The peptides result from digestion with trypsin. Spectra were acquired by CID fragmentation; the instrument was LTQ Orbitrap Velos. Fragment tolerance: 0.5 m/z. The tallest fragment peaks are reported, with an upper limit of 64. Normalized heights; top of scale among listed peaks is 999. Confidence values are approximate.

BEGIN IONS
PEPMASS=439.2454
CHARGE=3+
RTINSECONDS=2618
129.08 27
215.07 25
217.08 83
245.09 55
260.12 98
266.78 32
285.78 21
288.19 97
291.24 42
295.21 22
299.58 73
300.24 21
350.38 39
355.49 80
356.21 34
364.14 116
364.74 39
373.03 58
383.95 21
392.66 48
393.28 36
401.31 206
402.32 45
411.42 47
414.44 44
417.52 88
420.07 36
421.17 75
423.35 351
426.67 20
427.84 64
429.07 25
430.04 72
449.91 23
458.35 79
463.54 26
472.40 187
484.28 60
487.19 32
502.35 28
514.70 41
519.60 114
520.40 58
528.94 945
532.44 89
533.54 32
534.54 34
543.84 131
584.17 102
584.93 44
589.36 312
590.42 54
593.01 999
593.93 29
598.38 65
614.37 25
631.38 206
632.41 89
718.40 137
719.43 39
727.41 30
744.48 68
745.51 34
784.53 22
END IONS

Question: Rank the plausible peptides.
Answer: MKLPQEGMLLR
Posterior probability: 99%

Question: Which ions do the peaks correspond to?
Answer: b2+ 260.12 | y2+ 288.19 | y5++ 295.21 | b6++ 364.14 | y3+ 401.31 | y3+ isotope 402.32 | y8++ 472.40 | y9++ 528.94 | y4+ 532.44 | y4+ isotope 533.54 | y5+ 589.36 | y5+ isotope 590.42 | y10++ 593.01 | b5+ 598.38 | y6+ 718.40 | y6+ isotope 719.43 | b6+ 727.41 | b7+ 784.53

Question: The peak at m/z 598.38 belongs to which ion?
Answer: mz=598.38; ion=b5+; description=the first 5 residues (MKLPQ), charge 1+